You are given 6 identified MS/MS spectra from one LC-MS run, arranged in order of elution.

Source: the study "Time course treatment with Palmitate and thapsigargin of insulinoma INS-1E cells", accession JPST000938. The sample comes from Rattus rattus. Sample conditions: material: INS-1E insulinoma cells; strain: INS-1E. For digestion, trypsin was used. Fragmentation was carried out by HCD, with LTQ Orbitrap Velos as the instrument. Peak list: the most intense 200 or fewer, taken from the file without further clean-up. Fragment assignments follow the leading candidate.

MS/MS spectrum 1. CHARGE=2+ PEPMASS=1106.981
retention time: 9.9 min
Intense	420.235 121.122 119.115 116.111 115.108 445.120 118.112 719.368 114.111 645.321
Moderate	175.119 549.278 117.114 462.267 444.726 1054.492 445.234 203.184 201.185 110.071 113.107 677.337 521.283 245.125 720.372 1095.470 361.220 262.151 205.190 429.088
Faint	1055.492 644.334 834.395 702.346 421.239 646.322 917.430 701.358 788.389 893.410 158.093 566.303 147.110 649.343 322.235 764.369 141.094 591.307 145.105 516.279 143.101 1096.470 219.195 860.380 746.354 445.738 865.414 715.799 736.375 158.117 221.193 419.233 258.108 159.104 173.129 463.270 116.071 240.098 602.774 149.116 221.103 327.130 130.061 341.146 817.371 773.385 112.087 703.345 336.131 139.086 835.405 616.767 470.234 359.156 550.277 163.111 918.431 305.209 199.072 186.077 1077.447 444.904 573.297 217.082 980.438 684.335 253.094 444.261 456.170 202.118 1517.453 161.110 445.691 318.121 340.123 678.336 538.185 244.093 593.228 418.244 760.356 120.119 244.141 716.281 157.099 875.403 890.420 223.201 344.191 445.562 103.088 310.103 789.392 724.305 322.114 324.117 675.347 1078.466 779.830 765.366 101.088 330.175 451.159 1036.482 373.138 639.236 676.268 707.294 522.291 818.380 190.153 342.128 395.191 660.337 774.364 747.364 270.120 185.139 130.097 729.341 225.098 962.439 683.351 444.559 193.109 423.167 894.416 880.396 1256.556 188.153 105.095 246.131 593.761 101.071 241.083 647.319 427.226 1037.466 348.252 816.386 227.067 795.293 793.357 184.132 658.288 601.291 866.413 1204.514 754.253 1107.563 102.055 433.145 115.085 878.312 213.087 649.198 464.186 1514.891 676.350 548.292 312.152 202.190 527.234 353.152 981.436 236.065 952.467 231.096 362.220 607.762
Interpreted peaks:
  175.119 y1 +R
  262.151 y2 +S
  361.220 y3 +V
  462.267 y4 +T
  591.307 y5 +E
  719.368 y6 +Q
  834.395 y7 +D
  420.235 b1 +[+304.2054]-D
  549.278 b2 +E
  677.337 b3 +Q
  764.369 b4 +S
  893.410 b5 +E
  980.438 b6 +S
  1095.470 b7 +D
  616.767 b8++ +H
  158.093 y1-NH3
  244.141 y2-H2O
  245.125 y2-NH3
  344.191 y3-NH3
  444.261 y4-H2O
  445.234 y4-NH3
  573.297 y5-H2O
  701.358 y6-H2O
  702.346 y6-NH3
  816.386 y7-H2O
  817.371 y7-NH3
  917.430 y8-CH4SO
  1054.492 y9-CH4SO
  1256.556 y11-CH4SO
  716.281 y12-H2O++
  746.354 b4-H2O
  875.403 b5-H2O
  962.439 b6-H2O
  1077.447 b7-H2O
  1078.466 b7-NH3
  607.762 b8-H2O++
  521.283 a2
  649.343 a3
  736.375 a4
  865.414 a5
  199.072 int SE-H2O
  213.087 int ET-H2O
  217.082 int SE
  225.098 int DH-CO
  231.096 int ET
  240.098 int EQ-H2O
  244.093 int DQ
  253.094 int DH
  258.108 int EQ
  322.114 int SDH-H2O
  340.123 int SDH
  341.146 int QET-H2O
  359.156 int QET
  373.138 int DQE
  101.071 Q immonium
  102.055 E immonium
  110.071 H immonium
  112.087 R-NH3 immonium
  305.209 intact tag
  113.107 reporter
  114.111 reporter
  115.108 reporter
  116.111 reporter
  117.114 reporter
  118.112 reporter
  119.115 reporter
  120.119 reporter
  121.122 reporter
  246.131 y2-NH3 13C
  362.220 y3 13C
  421.239 b1 13C
  463.270 y4 13C
  522.291 a2 13C
  550.277 b2 13C
  678.336 b3 13C
  703.345 y6-NH3 13C
  720.372 y6 13C
  747.364 b4-H2O 13C
  765.366 b4 13C
  818.380 y7-NH3 13C
  835.405 y7 13C
  866.413 a5 13C
  894.416 b5 13C
  918.431 y8-CH4SO 13C
  981.436 b6 13C
  1055.492 y9-CH4SO 13C
  1096.470 b7 13C
Peptide call: [+304.2054]-DEQSESDHM[+15.9949]DQETVSR (99%)
Chemical formula: C79[13C]7H137N26[15N]O39S

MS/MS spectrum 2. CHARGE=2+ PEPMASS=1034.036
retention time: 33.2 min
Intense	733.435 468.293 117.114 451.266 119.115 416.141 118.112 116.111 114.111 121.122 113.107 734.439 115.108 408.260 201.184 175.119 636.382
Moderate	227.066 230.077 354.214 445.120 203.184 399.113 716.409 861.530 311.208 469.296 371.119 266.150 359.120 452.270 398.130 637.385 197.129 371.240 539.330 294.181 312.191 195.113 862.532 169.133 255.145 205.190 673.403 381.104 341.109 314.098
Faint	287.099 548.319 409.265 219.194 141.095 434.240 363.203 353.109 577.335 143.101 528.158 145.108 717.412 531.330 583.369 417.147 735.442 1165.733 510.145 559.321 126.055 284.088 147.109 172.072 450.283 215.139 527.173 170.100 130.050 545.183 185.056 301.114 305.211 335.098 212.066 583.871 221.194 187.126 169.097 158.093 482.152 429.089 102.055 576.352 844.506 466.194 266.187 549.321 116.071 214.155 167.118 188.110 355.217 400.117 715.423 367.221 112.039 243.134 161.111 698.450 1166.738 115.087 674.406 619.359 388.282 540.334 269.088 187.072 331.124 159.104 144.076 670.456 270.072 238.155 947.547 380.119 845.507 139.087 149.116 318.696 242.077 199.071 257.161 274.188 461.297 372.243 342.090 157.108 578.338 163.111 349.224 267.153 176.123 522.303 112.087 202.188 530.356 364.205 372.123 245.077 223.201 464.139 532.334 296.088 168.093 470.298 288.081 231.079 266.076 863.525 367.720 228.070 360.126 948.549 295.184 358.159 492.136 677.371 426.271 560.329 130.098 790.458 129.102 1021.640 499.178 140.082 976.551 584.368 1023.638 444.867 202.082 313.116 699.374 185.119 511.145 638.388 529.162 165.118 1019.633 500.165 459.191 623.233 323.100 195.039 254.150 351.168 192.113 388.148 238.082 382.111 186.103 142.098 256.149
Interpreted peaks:
  175.119 y1 +R
  274.188 y2 +V
  371.240 y3 +P
  468.293 y4 +P
  539.330 y5 +A
  636.382 y6 +P
  733.435 y7 +P
  1165.733 y8 +K[+304.2054]
  583.369 y8++
  130.050 b1 +[+42.0106]-S
  245.077 b2 +D
  359.120 b3 +N
  416.141 b4 +G
  545.183 b5 +E
  157.108 y1-H2O
  158.093 y1-NH3
  257.161 y2-NH3
  354.214 y3-NH3
  450.283 y4-H2O
  451.266 y4-NH3
  522.303 y5-NH3
  619.359 y6-NH3
  716.409 y7-NH3
  227.066 b2-H2O
  341.109 b3-H2O
  342.090 b3-NH3
  398.130 b4-H2O
  399.113 b4-NH3
  527.173 b5-H2O
  528.158 b5-NH3
  102.055 a1
  331.124 a3
  388.148 a4
  144.076 int NG-CO
  167.118 int PP-CO
  169.097 int PA
  169.133 int PV-CO
  172.072 int NG
  187.072 int GE
  195.113 int PP
  197.129 int PV
  202.082 int DN-CO
  215.139 int EL-CO
  230.077 int DN
  243.134 int EL
  266.150 int PPA
  287.099 int DNG
  294.181 int PPV
  301.114 int NGE
  358.159 int LED
  363.203 int PPAP
  530.356 int K[+304.2054]P
  559.321 int PPAPPV
  677.371 int EDK[+304.2054]
  698.450 int K[+304.2054]PPA
  790.458 int LEDK[+304.2054]
  112.087 R-NH3 immonium
  305.211 intact tag
  113.107 reporter
  114.111 reporter
  115.108 reporter
  116.111 reporter
  117.114 reporter
  118.112 reporter
  119.115 reporter
  121.122 reporter
  176.123 y1 13C
  228.070 b2-H2O 13C
  231.079 int DN 13C
  267.153 int PPA 13C
  295.184 int PPV 13C
  355.217 y3-NH3 13C
  360.126 b3 13C
  364.205 int PPAP 13C
  372.243 y3 13C
  400.117 b4-NH3 13C
  417.147 b4 13C
  452.270 y4-NH3 13C
  469.296 y4 13C
  470.298 y4 13C2
  529.162 b5-NH3 13C
  540.334 y5 13C
  560.329 int PPAPPV 13C
  583.871 y8++ 13C
  584.368 y8++ 13C2
  637.385 y6 13C
  638.388 y6 13C2
  717.412 y7-NH3 13C
  734.439 y7 13C
  735.442 y7 13C2
  1166.738 y8 13C
Peptide call: [+42.0106]-SDNGELEDK[+304.2054]PPAPPVR (99%)
Chemical formula: C82[13C]7H143N24[15N]O31

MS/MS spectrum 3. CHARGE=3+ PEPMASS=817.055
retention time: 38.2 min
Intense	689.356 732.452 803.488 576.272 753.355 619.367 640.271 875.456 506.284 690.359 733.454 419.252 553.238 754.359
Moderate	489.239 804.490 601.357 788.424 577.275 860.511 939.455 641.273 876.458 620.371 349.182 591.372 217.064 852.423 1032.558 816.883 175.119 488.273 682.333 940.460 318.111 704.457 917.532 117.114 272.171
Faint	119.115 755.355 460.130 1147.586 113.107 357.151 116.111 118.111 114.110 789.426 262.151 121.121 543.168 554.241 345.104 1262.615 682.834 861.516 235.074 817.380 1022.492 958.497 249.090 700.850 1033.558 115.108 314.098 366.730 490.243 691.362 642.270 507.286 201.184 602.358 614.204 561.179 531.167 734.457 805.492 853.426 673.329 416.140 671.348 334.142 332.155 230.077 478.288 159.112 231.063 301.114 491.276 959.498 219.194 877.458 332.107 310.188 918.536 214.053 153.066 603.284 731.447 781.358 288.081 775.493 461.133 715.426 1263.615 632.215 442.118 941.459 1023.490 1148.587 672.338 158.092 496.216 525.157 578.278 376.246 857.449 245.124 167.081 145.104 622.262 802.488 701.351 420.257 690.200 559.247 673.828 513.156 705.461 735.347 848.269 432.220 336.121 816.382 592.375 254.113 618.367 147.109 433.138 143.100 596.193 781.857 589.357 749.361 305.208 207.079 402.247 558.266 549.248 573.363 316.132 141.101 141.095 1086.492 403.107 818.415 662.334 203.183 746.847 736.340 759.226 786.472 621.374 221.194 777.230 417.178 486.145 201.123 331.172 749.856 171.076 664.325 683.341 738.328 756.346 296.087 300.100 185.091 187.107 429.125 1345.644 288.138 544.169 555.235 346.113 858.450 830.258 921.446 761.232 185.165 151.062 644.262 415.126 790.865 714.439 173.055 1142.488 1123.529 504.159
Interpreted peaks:
  175.119 y1 +R
  262.151 y2 +S
  349.182 y3 +S
  496.216 y4 +M[+15.9949]
  553.238 y5 +G
  640.271 y6 +S
  753.355 y7 +I
  852.423 y8 +V
  939.455 y9 +S
  1086.492 y10 +M[+15.9949]
  419.252 b1 +[+304.2054]-N
  506.284 b2 +S
  619.367 b3 +L
  732.452 b4 +L
  803.488 b5 +A
  860.511 b6 +G
  917.532 b7 +G
  1032.558 b8 +D
  1147.586 b9 +D
  1262.615 b10 +D
  158.092 y1-NH3
  245.124 y2-NH3
  331.172 y3-H2O
  332.155 y3-NH3
  432.220 y4-CH4SO
  489.239 y5-CH4SO
  576.272 y6-CH4SO
  622.262 y6-H2O
  689.356 y7-CH4SO
  735.347 y7-H2O
  788.424 y8-CH4SO
  875.456 y9-CH4SO
  921.446 y9-H2O
  1022.492 y10-CH4SO
  1123.529 y11-CH4SO
  488.273 b2-H2O
  601.357 b3-H2O
  714.439 b4-H2O
  715.426 b4-NH3
  786.472 b5-NH3
  1345.644 b11-H2O
  478.288 a2
  591.372 a3
  704.457 a4
  775.493 a5
  159.112 int SV-CO
  173.055 int GD
  187.107 int SV
  201.123 int SL
  207.079 int M[+15.9949]S-CO
  217.064 int M[+15.9949]S-H2O
  230.077 int GGD
  231.063 int DD
  235.074 int M[+15.9949]S
  249.090 int TM[+15.9949]
  288.081 int GDD
  301.114 int AGGD
  314.098 int DDT-H2O
  316.132 int M[+15.9949]SV-H2O
  318.111 int TM[+15.9949]S-H2O
  332.107 int DDT
  334.142 int M[+15.9949]SV
  336.121 int TM[+15.9949]S
  345.104 int GGDD
  403.107 int GDDD
  305.208 intact tag
  113.107 reporter
  114.110 reporter
  115.108 reporter
  116.111 reporter
  117.114 reporter
  118.111 reporter
  119.115 reporter
  121.121 reporter
  346.113 int GGDD 13C
  420.257 b1 13C
  490.243 y5-CH4SO 13C
  507.286 b2 13C
  554.241 y5 13C
  555.235 y5 13C2
  577.275 y6-CH4SO 13C
  578.278 y6-CH4SO 13C2
  592.375 a3 13C
  602.358 b3-H2O 13C
  620.371 b3 13C
  621.374 b3 13C2
  641.273 y6 13C
  642.270 y6 13C2
  690.359 y7-CH4SO 13C
  691.362 y7-CH4SO 13C2
  705.461 a4 13C
  733.454 b4 13C
  734.457 b4 13C2
  736.340 y7-H2O 13C
  754.359 y7 13C
  755.355 y7 13C2
  756.346 y7 13C3
  789.426 y8-CH4SO 13C
  804.490 b5 13C
  805.492 b5 13C2
  853.426 y8 13C
  861.516 b6 13C
  876.458 y9-CH4SO 13C
  877.458 y9-CH4SO 13C2
  918.536 b7 13C
  940.460 y9 13C
  941.459 y9 13C2
  1023.490 y10-CH4SO 13C
  1033.558 b8 13C
  1148.587 b9 13C
  1263.615 b10 13C
Peptide call: [+304.2054]-NSLLAGGDDDTM[+15.9949]SVISGM[+15.9949]SSR (99%)
Chemical formula: C90[13C]7H165N28[15N]O40S2

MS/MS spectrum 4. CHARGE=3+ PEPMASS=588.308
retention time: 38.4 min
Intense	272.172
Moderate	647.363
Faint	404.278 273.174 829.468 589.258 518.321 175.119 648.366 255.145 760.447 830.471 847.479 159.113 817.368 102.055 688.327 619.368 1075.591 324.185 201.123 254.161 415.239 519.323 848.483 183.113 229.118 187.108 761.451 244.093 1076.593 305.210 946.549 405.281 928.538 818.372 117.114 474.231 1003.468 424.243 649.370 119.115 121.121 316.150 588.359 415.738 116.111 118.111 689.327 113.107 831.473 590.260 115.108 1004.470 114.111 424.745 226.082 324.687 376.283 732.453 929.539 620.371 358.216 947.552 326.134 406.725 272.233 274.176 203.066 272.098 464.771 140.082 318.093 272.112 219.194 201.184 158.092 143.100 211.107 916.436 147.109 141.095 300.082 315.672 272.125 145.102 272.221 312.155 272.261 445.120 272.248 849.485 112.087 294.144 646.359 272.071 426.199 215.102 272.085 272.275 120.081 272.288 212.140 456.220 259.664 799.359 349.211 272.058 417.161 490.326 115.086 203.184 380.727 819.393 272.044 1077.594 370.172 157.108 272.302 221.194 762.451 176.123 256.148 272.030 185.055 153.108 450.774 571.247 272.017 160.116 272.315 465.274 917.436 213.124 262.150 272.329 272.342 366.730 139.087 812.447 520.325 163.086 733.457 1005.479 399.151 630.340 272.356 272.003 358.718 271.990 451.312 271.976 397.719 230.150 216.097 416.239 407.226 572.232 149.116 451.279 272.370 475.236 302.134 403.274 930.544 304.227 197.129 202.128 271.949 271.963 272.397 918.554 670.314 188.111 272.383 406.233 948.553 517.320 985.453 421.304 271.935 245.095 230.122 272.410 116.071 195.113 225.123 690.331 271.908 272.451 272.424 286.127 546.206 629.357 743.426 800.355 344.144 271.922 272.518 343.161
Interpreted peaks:
  175.119 y1 +R
  272.172 y2 +P
  474.231 y4 +SD
  688.327 y6 +VD
  817.368 y7 +E
  916.436 y8 +V
  1003.468 y9 +S
  404.278 b1 +[+304.2054]-V
  518.321 b2 +N
  647.363 b3 +E
  760.447 b4 +I
  847.479 b5 +S
  946.549 b6 +V
  1075.591 b7 +E
  157.108 y1-H2O
  158.092 y1-NH3
  254.161 y2-H2O
  255.145 y2-NH3
  370.172 y3-NH3
  456.220 y4-H2O
  571.247 y5-H2O
  572.232 y5-NH3
  286.127 y5-H2O++
  670.314 y6-H2O
  799.359 y7-H2O
  985.453 y9-H2O
  629.357 b3-H2O
  630.340 b3-NH3
  743.426 b4-NH3
  829.468 b5-H2O
  928.538 b6-H2O
  376.283 a1
  490.326 a2
  619.368 a3
  732.453 a4
  918.554 a6
  159.113 int SV-CO
  183.113 int IS-H2O
  185.055 int DS-H2O
  187.108 int SV
  201.123 int IS
  203.066 int DS
  211.107 int VE-H2O
  215.102 int VD
  216.097 int NE-CO
  226.082 int NE-H2O
  229.118 int VE
  244.093 int NE
  300.082 int DSD-H2O
  302.134 int VDS
  316.150 int SVE
  318.093 int DSD
  326.134 int EVD-H2O
  344.144 int EVD
  417.161 int VDSD
  102.055 E immonium
  112.087 R-NH3 immonium
  305.210 intact tag
  113.107 reporter
  114.111 reporter
  115.108 reporter
  116.111 reporter
  117.114 reporter
  118.111 reporter
  119.115 reporter
  121.121 reporter
  160.116 int SV-CO 13C
  176.123 y1 13C
  188.111 int SV 13C
  202.128 int IS 13C
  230.122 int VE 13C
  245.095 int NE 13C
  256.148 y2-NH3 13C
  405.281 b1 13C
  475.236 y4 13C
  519.323 b2 13C
  520.325 b2 13C2
  620.371 a3 13C
  648.366 b3 13C
  649.370 b3 13C2
  689.327 y6 13C
  690.331 y6 13C2
  733.457 a4 13C
  761.451 b4 13C
  762.451 b4 13C2
  800.355 y7-H2O 13C
  818.372 y7 13C
  830.471 b5-H2O 13C
  831.473 b5-H2O 13C2
  848.483 b5 13C
  849.485 b5 13C2
  917.436 y8 13C
  929.539 b6-H2O 13C
  930.544 b6-H2O 13C2
  947.552 b6 13C
  948.553 b6 13C2
  1004.470 y9 13C
  1005.479 y9 13C2
  1076.593 b7 13C
  1077.594 b7 13C2
Peptide call: [+304.2054]-VNEISVEVDSDPR (99%)
Chemical formula: C67[13C]7H123N20[15N]O28

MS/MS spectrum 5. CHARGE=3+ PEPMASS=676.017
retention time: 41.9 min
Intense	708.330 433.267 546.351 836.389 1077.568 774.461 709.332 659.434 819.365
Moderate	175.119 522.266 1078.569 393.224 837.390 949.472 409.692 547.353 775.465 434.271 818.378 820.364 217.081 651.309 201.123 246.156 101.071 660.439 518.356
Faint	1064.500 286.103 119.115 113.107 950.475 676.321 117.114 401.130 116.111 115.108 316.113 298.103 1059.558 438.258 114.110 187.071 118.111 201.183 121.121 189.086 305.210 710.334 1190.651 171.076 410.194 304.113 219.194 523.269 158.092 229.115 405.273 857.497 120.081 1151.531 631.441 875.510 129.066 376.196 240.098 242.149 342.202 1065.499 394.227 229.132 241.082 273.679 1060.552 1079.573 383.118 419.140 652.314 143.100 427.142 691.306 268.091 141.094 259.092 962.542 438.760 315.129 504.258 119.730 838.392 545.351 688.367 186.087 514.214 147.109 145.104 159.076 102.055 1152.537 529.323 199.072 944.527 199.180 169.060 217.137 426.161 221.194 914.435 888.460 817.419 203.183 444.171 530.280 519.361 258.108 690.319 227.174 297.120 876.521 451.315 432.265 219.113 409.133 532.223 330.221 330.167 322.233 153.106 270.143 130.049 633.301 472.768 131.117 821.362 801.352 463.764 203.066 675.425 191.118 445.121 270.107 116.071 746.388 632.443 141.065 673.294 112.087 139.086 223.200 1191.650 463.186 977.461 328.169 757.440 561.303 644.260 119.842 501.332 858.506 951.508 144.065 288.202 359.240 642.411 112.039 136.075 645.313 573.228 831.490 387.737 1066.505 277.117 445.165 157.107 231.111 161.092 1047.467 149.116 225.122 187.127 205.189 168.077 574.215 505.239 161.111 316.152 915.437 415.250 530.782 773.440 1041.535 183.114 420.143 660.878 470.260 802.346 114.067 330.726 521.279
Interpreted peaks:
  175.119 y1 +R
  246.156 y2 +A
  393.224 y3 +F
  522.266 y4 +E
  651.309 y5 +E
  708.330 y6 +G
  836.389 y7 +Q
  949.472 y8 +I
  1064.500 y9 +D
  1151.531 y10 +S
  433.267 b1 +[+304.2054]-Q
  546.351 b2 +L
  659.434 b3 +L
  774.461 b4 +D
  875.510 b5 +T
  962.542 b6 +S
  1077.568 b7 +D
  1190.651 b8 +I
  157.107 y1-H2O
  158.092 y1-NH3
  229.132 y2-NH3
  376.196 y3-NH3
  504.258 y4-H2O
  505.239 y4-NH3
  633.301 y5-H2O
  690.319 y6-H2O
  691.306 y6-NH3
  818.378 y7-H2O
  819.365 y7-NH3
  409.692 y7-H2O++
  1047.467 y9-NH3
  529.323 b2-NH3
  642.411 b3-NH3
  757.440 b4-NH3
  857.497 b5-H2O
  944.527 b6-H2O
  1059.558 b7-H2O
  405.273 a1
  518.356 a2
  631.441 a3
  159.076 int GE-CO
  161.092 int TS-CO
  169.060 int GE-H2O
  171.076 int TS-H2O
  186.087 int QG
  187.071 int GE
  189.086 int TS
  191.118 int FA-CO
  199.072 int DT-H2O
  199.180 int LL-CO
  201.123 int LD-CO
  203.066 int SD
  217.081 int DT
  219.113 int FA
  227.174 int LL
  229.115 int LD
  241.082 int EE-H2O
  242.149 int IQ
  259.092 int EE
  277.117 int EF
  286.103 int DTS-H2O
  297.120 int QGE-H2O
  298.103 int GEE-H2O
  304.113 int DTS
  315.129 int QGE
  316.113 int GEE
  316.152 int SDI
  330.167 int LDT
  342.202 int LLD
  419.140 int DTSD
  444.171 int QGEE
  463.186 int GEEF
  101.071 Q immonium
  102.055 E immonium
  112.087 R-NH3 immonium
  305.210 intact tag
  113.107 reporter
  114.110 reporter
  115.108 reporter
  116.111 reporter
  117.114 reporter
  118.111 reporter
  119.115 reporter
  121.121 reporter
  394.227 y3 13C
  410.194 y7-H2O++ 13C
  420.143 int DTSD 13C
  434.271 b1 13C
  519.361 a2 13C
  523.269 y4 13C
  547.353 b2 13C
  632.443 a3 13C
  652.314 y5 13C
  660.439 b3 13C
  709.332 y6 13C
  710.334 y6 13C2
  775.465 b4 13C
  820.364 y7-NH3 13C
  821.362 y7-NH3 13C2
  837.390 y7 13C
  838.392 y7 13C2
  858.506 b5-H2O 13C
  876.521 b5 13C
  950.475 y8 13C
  1060.552 b7-H2O 13C
  1065.499 y9 13C
  1066.505 y9 13C2
  1078.569 b7 13C
  1079.573 b7 13C2
  1152.537 y10 13C
  1191.650 b8 13C
Peptide call: [+304.2054]-QLLDTSDIQGEEFAR (99%)
Chemical formula: C80[13C]7H140N23[15N]O31

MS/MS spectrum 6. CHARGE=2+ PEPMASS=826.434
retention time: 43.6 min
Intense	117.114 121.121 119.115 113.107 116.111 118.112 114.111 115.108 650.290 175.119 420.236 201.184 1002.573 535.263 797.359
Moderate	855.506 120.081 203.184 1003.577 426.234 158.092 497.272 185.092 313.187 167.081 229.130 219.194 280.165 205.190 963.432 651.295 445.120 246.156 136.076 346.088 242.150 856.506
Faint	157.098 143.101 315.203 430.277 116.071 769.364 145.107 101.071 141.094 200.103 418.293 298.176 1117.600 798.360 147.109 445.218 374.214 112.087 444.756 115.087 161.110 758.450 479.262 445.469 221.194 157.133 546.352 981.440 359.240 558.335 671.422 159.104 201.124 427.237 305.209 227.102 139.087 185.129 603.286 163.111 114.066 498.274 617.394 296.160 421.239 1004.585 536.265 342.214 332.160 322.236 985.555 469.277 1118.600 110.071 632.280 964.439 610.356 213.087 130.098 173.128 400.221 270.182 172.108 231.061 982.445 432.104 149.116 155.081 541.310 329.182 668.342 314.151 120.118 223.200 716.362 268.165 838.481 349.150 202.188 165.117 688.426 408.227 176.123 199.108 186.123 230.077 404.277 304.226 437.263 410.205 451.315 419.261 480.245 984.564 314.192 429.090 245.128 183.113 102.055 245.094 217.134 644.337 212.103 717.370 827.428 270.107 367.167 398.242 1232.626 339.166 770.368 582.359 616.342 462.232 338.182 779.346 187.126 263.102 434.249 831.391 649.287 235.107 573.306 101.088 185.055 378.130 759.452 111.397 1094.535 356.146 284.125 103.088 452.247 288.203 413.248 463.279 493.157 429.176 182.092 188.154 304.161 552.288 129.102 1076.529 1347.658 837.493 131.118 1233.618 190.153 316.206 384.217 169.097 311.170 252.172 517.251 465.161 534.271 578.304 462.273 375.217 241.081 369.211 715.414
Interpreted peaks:
  175.119 y1 +R
  246.156 y2 +A
  359.240 y3 +I
  430.277 y4 +A
  558.335 y5 +Q
  671.422 y6 +L
  758.450 y7 +S
  855.506 y8 +P
  1002.573 y9 +F
  1117.600 y10 +D
  1232.626 y11 +D
  420.236 b1 +[+304.2054]-D
  535.263 b2 +D
  650.290 b3 +D
  797.359 b4 +F
  981.440 b6 +PS
  1094.535 b7 +L
  158.092 y1-NH3
  229.130 y2-NH3
  342.214 y3-NH3
  413.248 y4-NH3
  541.310 y5-NH3
  837.493 y8-H2O
  838.481 y8-NH3
  984.564 y9-H2O
  517.251 b2-H2O
  632.280 b3-H2O
  779.346 b4-H2O
  963.432 b6-H2O
  1076.529 b7-H2O
  769.364 a4
  157.098 int PS-CO
  157.133 int AI-CO
  167.081 int PS-H2O
  172.108 int QA-CO
  173.128 int SL-CO
  183.113 int SL-H2O
  185.092 int PS
  185.129 int AI
  200.103 int QA
  201.124 int SL
  217.134 int FP-CO
  231.061 int DD
  235.107 int DF-CO
  242.150 int LQ
  245.128 int FP
  263.102 int DF
  280.165 int PSL-H2O
  298.176 int PSL
  311.170 int SLQ-H2O
  313.187 int LQA
  314.151 int FPS-H2O
  329.182 int SLQ
  332.160 int FPS
  378.130 int DDF
  400.221 int SLQA
  426.234 int PSLQ
  497.272 int PSLQA
  610.356 int PSLQAI
  101.071 Q immonium
  112.087 R-NH3 immonium
  305.209 intact tag
  113.107 reporter
  114.111 reporter
  115.108 reporter
  116.111 reporter
  117.114 reporter
  118.112 reporter
  119.115 reporter
  120.118 reporter
  121.121 reporter
  176.123 y1 13C
  314.192 int LQA 13C
  421.239 b1 13C
  427.237 int PSLQ 13C
  498.274 int PSLQA 13C
  536.265 b2 13C
  651.295 b3 13C
  759.452 y7 13C
  770.368 a4 13C
  798.360 b4 13C
  856.506 y8 13C
  964.439 b6-H2O 13C
  982.445 b6 13C
  1003.577 y9 13C
  1004.585 y9 13C2
  1118.600 y10 13C
  1233.618 y11 13C
Peptide call: [+304.2054]-DDDFPSLQAIAR (99%)
Chemical formula: C65[13C]7H114N19[15N]O24